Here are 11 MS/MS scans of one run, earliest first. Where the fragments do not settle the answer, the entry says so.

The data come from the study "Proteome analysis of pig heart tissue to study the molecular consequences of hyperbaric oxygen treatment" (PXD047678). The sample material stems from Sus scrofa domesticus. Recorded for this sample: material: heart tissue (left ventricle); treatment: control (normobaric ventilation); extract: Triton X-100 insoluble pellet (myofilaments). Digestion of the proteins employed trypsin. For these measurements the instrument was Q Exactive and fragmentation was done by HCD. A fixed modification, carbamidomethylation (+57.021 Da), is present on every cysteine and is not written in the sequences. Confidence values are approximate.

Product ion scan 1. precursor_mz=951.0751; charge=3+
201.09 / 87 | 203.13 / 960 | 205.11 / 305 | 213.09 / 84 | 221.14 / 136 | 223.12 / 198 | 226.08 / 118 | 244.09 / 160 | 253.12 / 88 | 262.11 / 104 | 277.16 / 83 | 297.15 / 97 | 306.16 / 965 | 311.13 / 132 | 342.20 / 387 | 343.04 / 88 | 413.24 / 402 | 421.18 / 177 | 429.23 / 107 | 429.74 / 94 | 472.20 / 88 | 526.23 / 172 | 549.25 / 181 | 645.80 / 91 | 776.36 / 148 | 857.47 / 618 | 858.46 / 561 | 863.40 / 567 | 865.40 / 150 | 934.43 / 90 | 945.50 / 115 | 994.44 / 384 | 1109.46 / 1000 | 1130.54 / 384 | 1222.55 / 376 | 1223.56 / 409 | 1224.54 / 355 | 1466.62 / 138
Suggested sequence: EAQNTCAM[Oxidation]LTTFN[Deamidated]EIDMSNIQDMR selected as M+1 (confidence 0.85)
Modifications: oxidation on M8 and deamidation on N13; Bonds covered: 10 of 23; Neutral mass: 2850.203 Da (M+1 peak)
Assigned peaks: 306.16: y2; 421.18: y3; 549.25: y4; 776.36: y6; 863.40: y7; 994.44: y8; 1109.46: y9; 1222.55: y10; 1466.62: y12; 201.09: b2; 311.13: b3-18; 526.23: b5-18; 244.09: QD internal; 1223.56: y10 isotope

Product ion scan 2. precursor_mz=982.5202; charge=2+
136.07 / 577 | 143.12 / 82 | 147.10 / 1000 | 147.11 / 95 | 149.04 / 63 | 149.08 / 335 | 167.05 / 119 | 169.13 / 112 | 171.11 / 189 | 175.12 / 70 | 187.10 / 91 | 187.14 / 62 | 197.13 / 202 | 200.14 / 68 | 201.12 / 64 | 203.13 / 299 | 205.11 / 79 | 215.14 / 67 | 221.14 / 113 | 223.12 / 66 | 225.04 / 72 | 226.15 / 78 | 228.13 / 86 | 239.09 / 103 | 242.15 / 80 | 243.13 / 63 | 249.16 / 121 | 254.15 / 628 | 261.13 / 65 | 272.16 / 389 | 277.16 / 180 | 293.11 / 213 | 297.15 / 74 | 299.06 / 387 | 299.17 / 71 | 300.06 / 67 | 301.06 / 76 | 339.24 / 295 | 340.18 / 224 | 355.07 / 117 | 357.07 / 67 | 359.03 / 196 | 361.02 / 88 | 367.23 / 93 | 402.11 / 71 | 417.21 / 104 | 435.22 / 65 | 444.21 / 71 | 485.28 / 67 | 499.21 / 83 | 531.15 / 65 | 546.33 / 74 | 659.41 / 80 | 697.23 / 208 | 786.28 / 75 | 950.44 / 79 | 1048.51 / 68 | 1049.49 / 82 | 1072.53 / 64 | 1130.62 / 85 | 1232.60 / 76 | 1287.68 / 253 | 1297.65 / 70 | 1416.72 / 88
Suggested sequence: IGTIYEGTS[Formyl]NIQLNTIAK (confidence 0.25); or IGTIYEGT[Formyl]SNIQLNTIAK (confidence 0.15)
Same sequence; the site is what is uncertain.
Neutral mass: 1963.026 Da
Assigned peaks, assuming the first: 147.11: y1; 546.33: y5; 659.41: y6; 1287.68: y12; 1416.72: y13; 171.11: b2; 272.16: b3; 950.44: b9; 200.14: y2-18; 201.12: y2-17; 254.15: b3-18; 367.23: b4-18; 143.12: a2; 435.22: GTIY internal; 444.21: TS[Formyl]NI internal; 136.07: immonium Y

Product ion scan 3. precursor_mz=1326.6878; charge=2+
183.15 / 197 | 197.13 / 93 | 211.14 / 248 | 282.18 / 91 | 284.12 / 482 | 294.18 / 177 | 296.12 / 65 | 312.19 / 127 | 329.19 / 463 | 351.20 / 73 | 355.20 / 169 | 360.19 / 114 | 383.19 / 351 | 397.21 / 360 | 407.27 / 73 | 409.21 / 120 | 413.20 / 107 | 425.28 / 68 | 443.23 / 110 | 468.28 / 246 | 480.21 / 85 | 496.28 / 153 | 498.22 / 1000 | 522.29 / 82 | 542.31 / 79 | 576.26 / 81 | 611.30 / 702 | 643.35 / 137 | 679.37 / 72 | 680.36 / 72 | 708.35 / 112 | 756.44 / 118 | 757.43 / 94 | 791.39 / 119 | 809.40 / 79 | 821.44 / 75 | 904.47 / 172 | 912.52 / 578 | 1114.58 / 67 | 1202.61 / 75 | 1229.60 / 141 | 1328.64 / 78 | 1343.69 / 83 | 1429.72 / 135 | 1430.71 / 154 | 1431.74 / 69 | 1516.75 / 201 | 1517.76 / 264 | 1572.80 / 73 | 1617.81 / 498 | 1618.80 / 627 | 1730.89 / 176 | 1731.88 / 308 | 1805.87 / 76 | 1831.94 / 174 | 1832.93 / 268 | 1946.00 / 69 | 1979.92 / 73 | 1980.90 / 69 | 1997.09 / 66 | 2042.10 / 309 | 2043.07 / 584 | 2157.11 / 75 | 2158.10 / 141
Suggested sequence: IPADVDPLTITSSLS[Formyl]SDGVLTVNGPR (confidence 0.85)
Modifications: formylation on S15; Bonds covered: 19 of 25; Neutral mass: 2651.361 Da
Assigned peaks: 329.19: y3; 443.23: y4; 542.31: y5; 643.35: y6; 756.44: y7; 912.52: y9; 1114.58: y11; 1229.60: y12; 1429.72: y14; 1516.75: y15; 1617.81: y16; 809.40: y16^2+; 1730.89: y17; 1831.94: y18; 2157.11: y21; 211.14: b2; 282.18: b3; 397.21: b4; 496.28: b5; 611.30: b6; 708.35: b7; 821.44: b8; 904.47: b9-18; 183.15: a2; 468.28: a5; 680.36: a7; 284.12: PAD internal; 294.18: PLT-18 internal; 312.19: PLT internal; 383.19: PADV internal; 425.28: PLTI internal; 498.22: PADVD internal; 1517.76: y15 isotope; 1618.80: y16 isotope; 1731.88: y17 isotope; 1832.93: y18 isotope; 2158.10: y21 isotope

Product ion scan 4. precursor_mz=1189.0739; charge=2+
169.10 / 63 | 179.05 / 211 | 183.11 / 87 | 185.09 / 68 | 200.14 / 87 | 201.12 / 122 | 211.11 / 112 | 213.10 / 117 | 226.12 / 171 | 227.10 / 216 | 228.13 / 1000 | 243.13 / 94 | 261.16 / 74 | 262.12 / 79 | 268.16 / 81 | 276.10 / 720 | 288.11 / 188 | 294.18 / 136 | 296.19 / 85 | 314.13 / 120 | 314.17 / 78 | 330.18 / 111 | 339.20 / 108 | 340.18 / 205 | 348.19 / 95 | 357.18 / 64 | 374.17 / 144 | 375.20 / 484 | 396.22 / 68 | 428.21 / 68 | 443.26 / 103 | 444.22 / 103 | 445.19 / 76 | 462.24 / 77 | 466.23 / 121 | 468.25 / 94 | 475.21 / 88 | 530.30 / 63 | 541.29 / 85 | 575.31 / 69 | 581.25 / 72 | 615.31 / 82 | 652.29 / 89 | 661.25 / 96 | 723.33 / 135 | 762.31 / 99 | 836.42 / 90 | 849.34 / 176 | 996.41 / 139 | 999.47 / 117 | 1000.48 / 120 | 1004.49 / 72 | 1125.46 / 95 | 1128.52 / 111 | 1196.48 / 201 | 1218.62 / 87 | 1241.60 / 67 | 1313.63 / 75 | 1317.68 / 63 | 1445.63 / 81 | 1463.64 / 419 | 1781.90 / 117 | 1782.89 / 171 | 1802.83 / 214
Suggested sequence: LNFLSPELPAVAEFSTSETMGH (confidence 0.99)
Modifications: none; Bonds covered: 12 of 21; Neutral mass: 2376.133 Da; Specificity: one end was not made by the enzyme
Assigned peaks: 213.10: y2; 445.19: y4; 661.25: y6; 762.31: y7; 849.34: y8; 996.41: y9; 1125.46: y10; 1196.48: y11; 1463.64: y14; 1802.83: y17; 228.13: b2; 375.20: b3; 575.31: b5; 1445.63: y14-18; 723.33: y14-18^2+; 211.11: b2-17; 200.14: a2; 268.16: PAV internal; 314.13: SPE internal; 330.18: FLS-18 internal; 339.20: PAVA internal; 340.18: PEL internal; 348.19: FLS internal; 462.24: NFLS internal; 615.31: PAVAEF internal

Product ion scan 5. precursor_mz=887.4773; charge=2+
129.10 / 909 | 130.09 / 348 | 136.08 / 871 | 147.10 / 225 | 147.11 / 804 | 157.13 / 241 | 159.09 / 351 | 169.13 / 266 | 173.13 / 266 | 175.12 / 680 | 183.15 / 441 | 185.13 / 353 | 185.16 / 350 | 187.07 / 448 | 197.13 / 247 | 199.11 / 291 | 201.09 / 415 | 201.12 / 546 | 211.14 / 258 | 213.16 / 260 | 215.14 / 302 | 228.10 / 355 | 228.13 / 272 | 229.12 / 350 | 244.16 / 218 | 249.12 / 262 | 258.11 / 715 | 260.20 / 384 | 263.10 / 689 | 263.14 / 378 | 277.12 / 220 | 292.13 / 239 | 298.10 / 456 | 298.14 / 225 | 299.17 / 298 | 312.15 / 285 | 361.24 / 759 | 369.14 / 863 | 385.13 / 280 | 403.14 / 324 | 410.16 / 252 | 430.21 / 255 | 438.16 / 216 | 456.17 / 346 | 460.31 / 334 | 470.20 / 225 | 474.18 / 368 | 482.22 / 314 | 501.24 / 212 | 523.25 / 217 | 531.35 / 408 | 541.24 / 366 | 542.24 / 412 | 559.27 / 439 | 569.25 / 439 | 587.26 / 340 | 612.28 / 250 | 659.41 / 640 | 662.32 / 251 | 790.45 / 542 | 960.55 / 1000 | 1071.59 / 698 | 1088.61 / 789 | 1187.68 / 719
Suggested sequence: S[Formyl]TGEALVQGLMGAAVTLK (confidence 0.50); or ST[Formyl]GEALVQGLMGAAVTLK (confidence 0.25)
Same sequence; the site is what is uncertain.
Neutral mass: 1772.940 Da
Assigned peaks, assuming the first: 147.11: y1; 260.20: y2; 361.24: y3; 460.31: y4; 531.35: y5; 659.41: y7; 790.45: y8; 960.55: y10; 1088.61: y11; 1187.68: y12; 403.14: b4; 474.18: b5; 587.26: b6; 129.10: y1-18; 130.09: y1-17; 1071.59: y11-17; 385.13: b4-18; 456.17: b5-18; 569.25: b6-18; 559.27: a6; 258.11: GEA internal; 299.17: QGL internal; 430.21: QGLM internal

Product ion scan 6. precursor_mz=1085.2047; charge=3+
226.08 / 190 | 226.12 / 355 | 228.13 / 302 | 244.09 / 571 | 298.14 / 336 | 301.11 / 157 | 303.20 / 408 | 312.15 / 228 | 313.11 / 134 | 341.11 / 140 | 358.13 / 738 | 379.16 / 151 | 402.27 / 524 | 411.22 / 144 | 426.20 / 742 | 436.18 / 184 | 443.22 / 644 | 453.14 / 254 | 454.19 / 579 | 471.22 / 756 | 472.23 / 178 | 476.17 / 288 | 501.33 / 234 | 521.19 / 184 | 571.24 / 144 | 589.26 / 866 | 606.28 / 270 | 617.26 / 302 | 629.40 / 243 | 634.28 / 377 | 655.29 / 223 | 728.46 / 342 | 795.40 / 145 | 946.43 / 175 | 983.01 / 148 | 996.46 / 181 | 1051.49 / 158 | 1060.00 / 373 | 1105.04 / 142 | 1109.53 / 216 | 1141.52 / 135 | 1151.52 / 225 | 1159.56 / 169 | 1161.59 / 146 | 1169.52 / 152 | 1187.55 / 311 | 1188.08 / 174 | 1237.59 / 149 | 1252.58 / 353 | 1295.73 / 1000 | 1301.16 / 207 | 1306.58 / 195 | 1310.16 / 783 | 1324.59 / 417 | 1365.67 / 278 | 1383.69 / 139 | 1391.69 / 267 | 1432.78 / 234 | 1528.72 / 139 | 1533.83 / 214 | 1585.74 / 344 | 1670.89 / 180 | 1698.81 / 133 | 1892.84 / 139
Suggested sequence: GGENIYPAELEDFFHTHPQVQDVQVVGVK selected as M+1 (confidence 0.99)
Modifications: none; Bonds covered: 17 of 28; Neutral mass: 3252.592 Da (M+1 peak)
Assigned peaks: 303.20: y3; 402.27: y4; 501.33: y5; 629.40: y6; 728.46: y7; 1295.73: y12; 1432.78: y13; 1533.83: y14; 1670.89: y15; 983.01: y17^2+; 1105.04: y19^2+; 1161.59: y20^2+; 1310.16: y23^2+; 1391.69: y24^2+; 244.09: b3; 358.13: b4; 471.22: b5; 634.28: b6; 1141.52: b20^2+; 1301.16: y23-18^2+; 226.08: b3-18; 341.11: b4-17; 454.19: b5-17; 617.26: b6-17; 443.22: a5; 606.28: a6; 226.12: PQ internal; 228.13: NI internal; 298.14: PAE internal; 301.11: GEN internal; 411.22: PAEL internal; 655.29: PAELED internal

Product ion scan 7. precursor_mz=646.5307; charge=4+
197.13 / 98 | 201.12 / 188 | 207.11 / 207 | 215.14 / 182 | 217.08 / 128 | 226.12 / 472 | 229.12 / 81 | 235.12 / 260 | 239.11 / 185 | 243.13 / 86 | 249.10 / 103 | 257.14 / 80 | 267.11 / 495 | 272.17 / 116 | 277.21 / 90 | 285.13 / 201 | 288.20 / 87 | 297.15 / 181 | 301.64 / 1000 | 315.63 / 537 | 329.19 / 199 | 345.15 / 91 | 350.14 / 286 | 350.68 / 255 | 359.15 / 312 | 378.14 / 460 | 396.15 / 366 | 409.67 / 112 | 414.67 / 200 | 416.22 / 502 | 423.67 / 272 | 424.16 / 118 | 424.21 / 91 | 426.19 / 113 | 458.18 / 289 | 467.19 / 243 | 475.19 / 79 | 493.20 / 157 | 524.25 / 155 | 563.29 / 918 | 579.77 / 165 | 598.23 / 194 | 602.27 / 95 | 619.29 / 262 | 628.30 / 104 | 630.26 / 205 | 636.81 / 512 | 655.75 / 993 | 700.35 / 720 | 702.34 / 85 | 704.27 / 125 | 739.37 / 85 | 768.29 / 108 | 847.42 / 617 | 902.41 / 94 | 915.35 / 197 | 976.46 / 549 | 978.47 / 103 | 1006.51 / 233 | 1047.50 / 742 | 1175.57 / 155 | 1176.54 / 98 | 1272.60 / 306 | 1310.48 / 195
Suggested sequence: HEEPHSESFDDPQAEFHFSGPR selected as M+1 (confidence 0.99)
Modifications: none; Bonds covered: 18 of 21; Neutral mass: 2582.094 Da (M+1 peak)
Assigned peaks: 272.17: y2; 329.19: y3; 416.22: y4; 563.29: y5; 700.35: y6; 350.68: y6^2+; 847.42: y7; 424.21: y7^2+; 976.46: y8; 1047.50: y9; 524.25: y9^2+; 1272.60: y11; 636.81: y11^2+; 267.11: b2; 396.15: b3; 493.20: b4; 630.26: b5; 315.63: b5^2+; 359.15: b6^2+; 423.67: b7^2+; 467.19: b8^2+; 598.23: b10^2+; 1310.48: b11; 655.75: b11^2+; 704.27: b12^2+; 768.29: b13^2+; 579.77: y10-17^2+; 249.10: b2-18; 378.14: b3-18; 475.19: b4-18; 350.14: b6-18^2+; 414.67: b7-18^2+; 915.35: b8-18; 458.18: b8-18^2+; 239.11: a2; 217.08: SE internal; 226.12: PQ internal; 235.12: PH internal; 257.14: FH-28 internal; 285.13: FH internal; 297.15: PQA internal; 426.19: PQAE internal

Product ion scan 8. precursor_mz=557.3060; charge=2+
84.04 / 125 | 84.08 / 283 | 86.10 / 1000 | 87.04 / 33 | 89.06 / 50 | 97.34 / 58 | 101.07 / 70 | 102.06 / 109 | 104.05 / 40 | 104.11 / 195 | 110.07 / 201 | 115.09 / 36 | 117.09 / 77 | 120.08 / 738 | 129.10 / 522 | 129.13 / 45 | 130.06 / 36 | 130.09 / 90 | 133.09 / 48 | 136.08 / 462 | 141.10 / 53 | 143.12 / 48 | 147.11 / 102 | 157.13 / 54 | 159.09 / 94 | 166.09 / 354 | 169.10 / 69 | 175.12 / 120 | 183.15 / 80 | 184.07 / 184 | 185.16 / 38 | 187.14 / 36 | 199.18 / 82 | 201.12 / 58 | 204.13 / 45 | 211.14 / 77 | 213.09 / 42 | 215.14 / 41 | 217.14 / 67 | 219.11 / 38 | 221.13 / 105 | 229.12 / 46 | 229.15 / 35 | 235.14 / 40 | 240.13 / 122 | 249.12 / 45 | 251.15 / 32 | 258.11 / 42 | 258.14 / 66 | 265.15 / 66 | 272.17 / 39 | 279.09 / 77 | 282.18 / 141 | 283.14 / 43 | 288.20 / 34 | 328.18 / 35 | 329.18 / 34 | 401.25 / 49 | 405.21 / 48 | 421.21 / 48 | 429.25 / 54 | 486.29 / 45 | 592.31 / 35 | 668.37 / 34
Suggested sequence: unidentified
Neutral mass: 1112.597 Da

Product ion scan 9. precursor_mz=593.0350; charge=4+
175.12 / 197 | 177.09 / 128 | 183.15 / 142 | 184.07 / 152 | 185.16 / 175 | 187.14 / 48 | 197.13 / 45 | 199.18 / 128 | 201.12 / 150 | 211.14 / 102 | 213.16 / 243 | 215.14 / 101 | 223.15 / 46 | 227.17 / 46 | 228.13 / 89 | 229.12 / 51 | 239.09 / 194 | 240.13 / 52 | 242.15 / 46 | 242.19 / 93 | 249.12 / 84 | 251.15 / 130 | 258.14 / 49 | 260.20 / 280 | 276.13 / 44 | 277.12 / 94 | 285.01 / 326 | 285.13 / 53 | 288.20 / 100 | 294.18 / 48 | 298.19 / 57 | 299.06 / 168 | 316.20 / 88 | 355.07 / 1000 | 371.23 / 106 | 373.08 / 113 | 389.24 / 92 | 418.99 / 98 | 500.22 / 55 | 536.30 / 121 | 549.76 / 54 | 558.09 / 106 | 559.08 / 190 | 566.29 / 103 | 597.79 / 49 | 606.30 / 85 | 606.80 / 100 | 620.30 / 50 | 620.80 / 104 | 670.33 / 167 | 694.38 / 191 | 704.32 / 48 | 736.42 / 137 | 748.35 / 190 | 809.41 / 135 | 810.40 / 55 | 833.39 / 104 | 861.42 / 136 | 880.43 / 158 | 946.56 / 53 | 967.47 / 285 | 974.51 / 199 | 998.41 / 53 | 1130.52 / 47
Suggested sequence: LKEN[Deamidated]GHFQFHYSADGTFELK (confidence 0.80); or LKENGHFQ[Deamidated]FHYSADGTFELK (confidence 0.05)
Same sequence; the site is what is uncertain.
Neutral mass: 2368.111 Da
Assigned peaks, assuming the first: 260.20: y2; 389.24: y3; 536.30: y4; 694.38: y6; 809.41: y7; 880.43: y8; 967.47: y9; 1130.52: y10; 242.19: b2; 371.23: b3; 620.30: b10^2+

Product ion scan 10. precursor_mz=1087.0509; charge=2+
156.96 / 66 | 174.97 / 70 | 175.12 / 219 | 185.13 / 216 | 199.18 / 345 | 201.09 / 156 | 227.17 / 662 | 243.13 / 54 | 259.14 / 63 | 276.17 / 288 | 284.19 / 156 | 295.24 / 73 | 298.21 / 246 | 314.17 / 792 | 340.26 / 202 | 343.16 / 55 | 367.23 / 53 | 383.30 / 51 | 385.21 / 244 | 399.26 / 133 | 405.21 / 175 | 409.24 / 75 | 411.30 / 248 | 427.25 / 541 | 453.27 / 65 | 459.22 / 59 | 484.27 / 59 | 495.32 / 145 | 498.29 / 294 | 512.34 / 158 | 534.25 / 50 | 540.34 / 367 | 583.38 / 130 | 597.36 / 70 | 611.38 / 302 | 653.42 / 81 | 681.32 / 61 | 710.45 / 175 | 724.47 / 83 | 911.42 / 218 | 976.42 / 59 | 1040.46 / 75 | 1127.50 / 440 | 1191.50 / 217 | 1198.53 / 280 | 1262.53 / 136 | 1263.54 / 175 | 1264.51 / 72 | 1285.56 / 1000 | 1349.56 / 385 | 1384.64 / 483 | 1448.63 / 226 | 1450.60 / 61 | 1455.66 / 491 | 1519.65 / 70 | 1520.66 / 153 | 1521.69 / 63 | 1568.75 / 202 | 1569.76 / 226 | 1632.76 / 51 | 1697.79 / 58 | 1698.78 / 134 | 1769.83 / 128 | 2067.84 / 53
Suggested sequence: LLIAELAVSASEFM[Oxidation]FEETR selected as M+1 (confidence 0.99)
Modifications: oxidation on M14; Bonds covered: 14 of 18; Neutral mass: 2172.087 Da (M+1 peak)
Assigned peaks: 175.12: y1; 276.17: y2; 405.21: y3; 534.25: y4; 681.32: y5; 1191.50: y9; 1262.53: y10; 1349.56: y11; 1448.63: y12; 1632.76: y14; 227.17: b2; 340.26: b3; 411.30: b4; 540.34: b5; 653.42: b6; 259.14: y2-17; 911.42: y7-64; 1040.46: y8-64; 1127.50: y9-64; 1198.53: y10-64; 1285.56: y11-64; 1384.64: y12-64; 1455.66: y13-64; 1568.75: y14-64; 1697.79: y15-64; 199.18: a2; 383.30: a4; 512.34: a5; 298.21: LIA internal; 314.17: IAE internal; 385.21: AELA internal; 427.25: LIAE internal; 1263.54: y10 isotope; 1569.76: y14-64 isotope; 1698.78: y15-64 isotope

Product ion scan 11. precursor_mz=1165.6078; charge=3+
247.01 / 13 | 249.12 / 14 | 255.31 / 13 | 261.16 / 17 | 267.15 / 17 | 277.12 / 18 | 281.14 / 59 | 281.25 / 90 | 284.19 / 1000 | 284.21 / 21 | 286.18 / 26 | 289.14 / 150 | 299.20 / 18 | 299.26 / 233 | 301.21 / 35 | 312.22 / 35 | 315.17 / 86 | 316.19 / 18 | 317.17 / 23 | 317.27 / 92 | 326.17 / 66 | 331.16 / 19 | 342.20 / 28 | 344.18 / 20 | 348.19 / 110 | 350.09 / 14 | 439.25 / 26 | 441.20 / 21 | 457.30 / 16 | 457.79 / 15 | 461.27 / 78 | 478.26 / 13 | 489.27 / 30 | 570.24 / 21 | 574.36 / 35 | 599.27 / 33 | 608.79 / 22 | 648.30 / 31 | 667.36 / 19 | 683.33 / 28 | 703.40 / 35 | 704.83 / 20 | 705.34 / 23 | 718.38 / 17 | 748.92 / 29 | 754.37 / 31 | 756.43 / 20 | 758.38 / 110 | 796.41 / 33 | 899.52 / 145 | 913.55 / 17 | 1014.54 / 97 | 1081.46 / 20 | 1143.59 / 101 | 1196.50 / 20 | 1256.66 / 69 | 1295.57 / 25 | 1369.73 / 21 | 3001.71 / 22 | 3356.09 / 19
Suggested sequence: TIEFDGEFAADVLVEFLLDLIEDPVEIINSK selected as M+1 (confidence 0.90)
Modifications: none; Bonds covered: 12 of 30; Neutral mass: 3493.802 Da (M+1 peak)
Assigned peaks: 348.19: y3; 461.27: y4; 574.36: y5; 703.40: y6; 899.52: y8; 1014.54: y9; 1143.59: y10; 1256.66: y11; 1369.73: y12; 344.18: b3; 1196.50: b11; 1295.57: b12; 331.16: y3-17; 326.17: b3-18; 342.20: LVE internal; 439.25: PVEI internal; 441.20: EDPV internal; 489.27: LVEF internal